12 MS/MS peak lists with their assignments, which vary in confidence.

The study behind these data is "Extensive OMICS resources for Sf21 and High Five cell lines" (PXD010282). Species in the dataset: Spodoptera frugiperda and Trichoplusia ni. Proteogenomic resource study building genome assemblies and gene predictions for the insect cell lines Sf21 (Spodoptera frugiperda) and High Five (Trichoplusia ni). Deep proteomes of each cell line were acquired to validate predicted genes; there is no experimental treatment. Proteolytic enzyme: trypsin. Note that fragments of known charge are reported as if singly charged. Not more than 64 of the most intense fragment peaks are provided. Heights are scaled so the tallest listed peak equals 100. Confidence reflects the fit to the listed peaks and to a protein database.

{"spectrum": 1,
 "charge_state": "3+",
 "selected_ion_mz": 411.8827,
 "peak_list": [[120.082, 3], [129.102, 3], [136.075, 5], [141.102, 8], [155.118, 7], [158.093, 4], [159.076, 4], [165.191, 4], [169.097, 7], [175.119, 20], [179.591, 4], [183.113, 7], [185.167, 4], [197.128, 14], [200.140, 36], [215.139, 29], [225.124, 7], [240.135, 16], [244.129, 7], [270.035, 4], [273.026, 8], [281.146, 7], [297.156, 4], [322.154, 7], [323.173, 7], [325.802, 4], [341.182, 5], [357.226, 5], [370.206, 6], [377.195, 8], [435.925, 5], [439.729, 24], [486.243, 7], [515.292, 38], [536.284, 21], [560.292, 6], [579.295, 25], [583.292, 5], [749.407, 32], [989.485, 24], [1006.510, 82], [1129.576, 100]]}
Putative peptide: NIQEGRPTYR [98%]
Mods: none | Calculated mass: 1232.6262 Da | Order not shown by the fragments: N1-I2, G5-R6, P7-Y9
Interpreted peaks: 175.119: y_1; 536.284: y_4; 749.407: y_6; 439.729: y_7++; 1006.510: y_8; 158.093: y_1-NH3; 989.485: y_8-NH3; 200.140: a_2; 136.075: imm Y

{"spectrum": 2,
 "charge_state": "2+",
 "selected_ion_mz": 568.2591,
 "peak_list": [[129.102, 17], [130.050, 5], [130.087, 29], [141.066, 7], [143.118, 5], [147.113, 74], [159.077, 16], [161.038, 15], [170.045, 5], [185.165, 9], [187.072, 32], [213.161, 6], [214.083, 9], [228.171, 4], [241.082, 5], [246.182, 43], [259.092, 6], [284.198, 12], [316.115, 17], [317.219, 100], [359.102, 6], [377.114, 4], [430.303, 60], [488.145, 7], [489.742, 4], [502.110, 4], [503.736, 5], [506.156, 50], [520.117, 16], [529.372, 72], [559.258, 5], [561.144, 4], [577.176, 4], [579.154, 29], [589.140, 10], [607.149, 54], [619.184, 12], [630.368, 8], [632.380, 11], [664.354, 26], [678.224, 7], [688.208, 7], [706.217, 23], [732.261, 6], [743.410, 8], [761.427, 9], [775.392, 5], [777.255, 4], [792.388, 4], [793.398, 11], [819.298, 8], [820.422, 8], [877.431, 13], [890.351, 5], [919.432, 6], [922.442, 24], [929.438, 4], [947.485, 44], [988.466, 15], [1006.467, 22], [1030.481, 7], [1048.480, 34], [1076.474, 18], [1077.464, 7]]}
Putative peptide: unassigned

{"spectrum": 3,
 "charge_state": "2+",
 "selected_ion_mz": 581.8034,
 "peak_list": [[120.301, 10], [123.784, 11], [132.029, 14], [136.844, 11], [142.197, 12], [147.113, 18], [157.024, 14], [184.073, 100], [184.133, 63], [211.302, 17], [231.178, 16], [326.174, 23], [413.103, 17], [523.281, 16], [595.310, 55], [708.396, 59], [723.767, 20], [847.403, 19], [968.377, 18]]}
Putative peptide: not identified

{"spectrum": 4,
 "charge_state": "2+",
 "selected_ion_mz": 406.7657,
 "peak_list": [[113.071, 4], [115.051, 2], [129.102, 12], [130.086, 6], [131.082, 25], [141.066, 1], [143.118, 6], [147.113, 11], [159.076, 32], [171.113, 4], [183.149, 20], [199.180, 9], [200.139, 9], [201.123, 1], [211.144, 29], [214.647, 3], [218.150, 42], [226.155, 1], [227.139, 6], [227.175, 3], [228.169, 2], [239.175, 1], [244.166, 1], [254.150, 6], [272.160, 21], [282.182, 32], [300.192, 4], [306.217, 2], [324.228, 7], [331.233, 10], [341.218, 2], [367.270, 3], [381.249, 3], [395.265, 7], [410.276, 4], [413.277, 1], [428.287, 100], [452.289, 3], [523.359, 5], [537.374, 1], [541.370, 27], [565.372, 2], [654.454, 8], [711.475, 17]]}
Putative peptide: TGLLPLAK [98%]
Mods: none | Calculated mass: 811.5167 Da | Order not shown by the fragments: none
Interpreted peaks: 147.113: y_1; 218.150: y_2; 331.233: y_3; 428.287: y_4; 214.647: y_4++; 541.370: y_5; 654.454: y_6; 711.475: y_7; 159.076: b_2; 272.160: b_3; 129.102: y_1-H2O; 130.086: y_1-NH3; 200.139: y_2-H2O; 201.123: y_2-NH3; 410.276: y_4-H2O; 141.066: b_2-H2O; 254.150: b_3-H2O; 131.082: a_2; 244.166: a_3; 143.118: internal GL-CO; 171.113: internal GL; 183.149: internal LP-CO; 199.180: internal LL-CO; 211.144: internal LP; 227.175: internal LL; 282.182: internal PLA; 324.228: internal LLP; 381.249: internal GLLP; 395.265: internal LPLA

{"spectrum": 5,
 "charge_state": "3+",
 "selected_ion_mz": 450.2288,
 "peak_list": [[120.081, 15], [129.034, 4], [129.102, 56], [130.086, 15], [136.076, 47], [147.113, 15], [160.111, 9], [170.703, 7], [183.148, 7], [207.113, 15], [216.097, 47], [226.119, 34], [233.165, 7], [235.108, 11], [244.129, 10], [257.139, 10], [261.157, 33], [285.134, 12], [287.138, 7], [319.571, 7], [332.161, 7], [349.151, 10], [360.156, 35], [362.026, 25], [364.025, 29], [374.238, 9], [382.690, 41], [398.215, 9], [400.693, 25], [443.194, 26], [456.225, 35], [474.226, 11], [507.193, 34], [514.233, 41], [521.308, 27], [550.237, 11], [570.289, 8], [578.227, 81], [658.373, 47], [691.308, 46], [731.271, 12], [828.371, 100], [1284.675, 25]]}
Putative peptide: EARM[Oxidation]VEGWLNK [20%] / KM[Oxidation]NYFQQVFK [20%] / something else [60%]
The evidence is split between these peptides.
Interpreted peaks for the leading candidate: 147.113: y_1; 261.157: y_2; 374.238: y_3; 129.102: y_1-H2O; 130.086: y_1-NH3; 244.129: y_2-NH3

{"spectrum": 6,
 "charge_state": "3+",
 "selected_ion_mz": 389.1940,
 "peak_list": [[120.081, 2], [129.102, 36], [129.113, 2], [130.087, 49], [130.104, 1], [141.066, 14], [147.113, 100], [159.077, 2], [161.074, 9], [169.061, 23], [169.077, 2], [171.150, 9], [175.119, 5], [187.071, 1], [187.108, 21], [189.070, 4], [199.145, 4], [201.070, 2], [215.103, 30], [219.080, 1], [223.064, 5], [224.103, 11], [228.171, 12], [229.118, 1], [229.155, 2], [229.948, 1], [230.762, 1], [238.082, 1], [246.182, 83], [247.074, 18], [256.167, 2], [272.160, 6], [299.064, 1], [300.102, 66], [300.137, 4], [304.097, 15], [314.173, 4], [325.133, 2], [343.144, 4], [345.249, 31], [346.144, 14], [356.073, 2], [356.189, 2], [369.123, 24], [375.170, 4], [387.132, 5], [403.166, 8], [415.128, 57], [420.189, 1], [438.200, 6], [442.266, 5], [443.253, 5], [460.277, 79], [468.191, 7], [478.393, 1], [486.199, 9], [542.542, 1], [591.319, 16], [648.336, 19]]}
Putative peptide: unknown

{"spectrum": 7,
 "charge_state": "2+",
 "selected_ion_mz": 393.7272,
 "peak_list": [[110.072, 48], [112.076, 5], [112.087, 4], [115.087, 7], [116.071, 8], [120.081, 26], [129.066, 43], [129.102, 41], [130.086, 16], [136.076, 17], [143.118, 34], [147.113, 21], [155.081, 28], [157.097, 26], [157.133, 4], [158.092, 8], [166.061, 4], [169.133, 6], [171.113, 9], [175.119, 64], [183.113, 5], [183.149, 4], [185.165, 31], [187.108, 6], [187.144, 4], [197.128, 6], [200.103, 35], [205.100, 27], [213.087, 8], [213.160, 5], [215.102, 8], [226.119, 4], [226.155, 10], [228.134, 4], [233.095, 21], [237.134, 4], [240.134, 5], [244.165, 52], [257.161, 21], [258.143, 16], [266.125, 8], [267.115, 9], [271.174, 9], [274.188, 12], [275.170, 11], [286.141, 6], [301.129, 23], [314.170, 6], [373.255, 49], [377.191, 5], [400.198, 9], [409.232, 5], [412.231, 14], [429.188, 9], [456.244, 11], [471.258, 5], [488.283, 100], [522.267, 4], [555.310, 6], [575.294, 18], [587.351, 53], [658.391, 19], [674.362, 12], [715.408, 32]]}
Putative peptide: AGAVDVVR [98%]
Mods: none | Calculated mass: 785.4396 Da | Order not shown by the fragments: none
Interpreted peaks: 175.119: y_1; 274.188: y_2; 373.255: y_3; 488.283: y_4; 587.351: y_5; 658.391: y_6; 715.408: y_7; 129.066: b_2; 200.103: b_3; 158.092: y_1-NH3; 257.161: y_2-NH3; 471.258: y_4-NH3; 228.134: internal GAV; 286.141: internal AVD; 314.170: internal VDV; 112.087: imm R-NH3

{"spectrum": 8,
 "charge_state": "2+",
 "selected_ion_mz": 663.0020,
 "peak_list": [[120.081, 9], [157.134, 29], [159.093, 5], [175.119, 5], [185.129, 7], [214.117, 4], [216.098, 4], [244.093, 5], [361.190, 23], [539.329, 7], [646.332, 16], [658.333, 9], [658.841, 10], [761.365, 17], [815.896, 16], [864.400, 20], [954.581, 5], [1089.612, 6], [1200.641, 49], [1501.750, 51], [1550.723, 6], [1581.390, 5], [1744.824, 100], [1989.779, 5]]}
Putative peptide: unidentified

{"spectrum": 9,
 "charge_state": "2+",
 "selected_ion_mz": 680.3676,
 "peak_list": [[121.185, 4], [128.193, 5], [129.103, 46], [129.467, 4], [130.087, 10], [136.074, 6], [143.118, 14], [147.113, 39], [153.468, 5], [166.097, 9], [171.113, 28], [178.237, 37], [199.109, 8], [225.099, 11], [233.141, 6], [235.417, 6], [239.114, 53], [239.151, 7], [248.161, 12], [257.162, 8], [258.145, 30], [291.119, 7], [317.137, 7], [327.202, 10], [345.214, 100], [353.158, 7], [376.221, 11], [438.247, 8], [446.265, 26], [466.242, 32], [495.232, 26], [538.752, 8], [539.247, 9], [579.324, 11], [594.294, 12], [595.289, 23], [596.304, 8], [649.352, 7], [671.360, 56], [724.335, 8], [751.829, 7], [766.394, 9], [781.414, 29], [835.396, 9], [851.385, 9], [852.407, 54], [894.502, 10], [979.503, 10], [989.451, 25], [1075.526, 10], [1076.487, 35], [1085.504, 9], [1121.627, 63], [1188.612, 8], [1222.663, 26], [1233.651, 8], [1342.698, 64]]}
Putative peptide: none found

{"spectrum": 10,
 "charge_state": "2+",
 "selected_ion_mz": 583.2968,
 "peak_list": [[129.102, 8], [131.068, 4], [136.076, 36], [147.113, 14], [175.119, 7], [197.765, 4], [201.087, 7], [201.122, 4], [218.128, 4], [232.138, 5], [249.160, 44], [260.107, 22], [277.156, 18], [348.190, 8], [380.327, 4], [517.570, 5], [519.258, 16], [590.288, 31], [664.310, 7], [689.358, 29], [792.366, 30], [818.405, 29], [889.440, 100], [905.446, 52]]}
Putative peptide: LYAKANEDNK [70%] / something else [30%]
Interpreted peaks: 147.113: y_1; 818.405: y_7; 889.440: y_8; 277.156: b_2; 348.190: b_3; 905.446: b_8; 129.102: y_1-H2O; 249.160: a_2; 136.076: imm Y

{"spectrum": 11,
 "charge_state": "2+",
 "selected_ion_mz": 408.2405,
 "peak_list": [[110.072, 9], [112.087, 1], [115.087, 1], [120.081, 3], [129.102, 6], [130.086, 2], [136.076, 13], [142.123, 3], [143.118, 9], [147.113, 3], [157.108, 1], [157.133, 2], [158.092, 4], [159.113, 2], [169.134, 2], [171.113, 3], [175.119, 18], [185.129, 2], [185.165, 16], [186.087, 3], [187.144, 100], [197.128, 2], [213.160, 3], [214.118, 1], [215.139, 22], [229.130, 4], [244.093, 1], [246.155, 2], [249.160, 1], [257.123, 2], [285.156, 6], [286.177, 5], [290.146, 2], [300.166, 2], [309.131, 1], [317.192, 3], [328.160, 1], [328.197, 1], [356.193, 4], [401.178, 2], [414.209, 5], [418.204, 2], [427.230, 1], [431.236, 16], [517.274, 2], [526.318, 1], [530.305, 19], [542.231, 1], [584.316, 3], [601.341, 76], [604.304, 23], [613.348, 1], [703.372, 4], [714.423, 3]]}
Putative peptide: TLAVNAAR [99%]
Mods: none | Calculated mass: 814.4661 Da | Order not shown by the fragments: none
Interpreted peaks: 175.119: y_1; 246.155: y_2; 317.192: y_3; 431.236: y_4; 530.305: y_5; 601.341: y_6; 714.423: y_7; 215.139: b_2; 286.177: b_3; 157.108: y_1-H2O; 158.092: y_1-NH3; 229.130: y_2-NH3; 300.166: y_3-NH3; 414.209: y_4-NH3; 584.316: y_6-NH3; 197.128: b_2-H2O; 187.144: a_2; 143.118: internal AV-CO; 157.133: internal LA-CO; 171.113: internal AV; 185.129: internal LA; 186.087: internal NA; 214.118: internal VN; 257.123: internal NAA; 285.156: internal AVN; 356.193: internal AVNA; 112.087: imm R-NH3

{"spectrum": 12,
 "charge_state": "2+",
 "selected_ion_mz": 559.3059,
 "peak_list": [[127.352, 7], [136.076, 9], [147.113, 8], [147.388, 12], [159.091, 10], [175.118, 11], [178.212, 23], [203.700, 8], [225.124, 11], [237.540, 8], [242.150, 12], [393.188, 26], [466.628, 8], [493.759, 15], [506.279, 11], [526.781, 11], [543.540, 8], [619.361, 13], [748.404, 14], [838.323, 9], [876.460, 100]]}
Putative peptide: not identified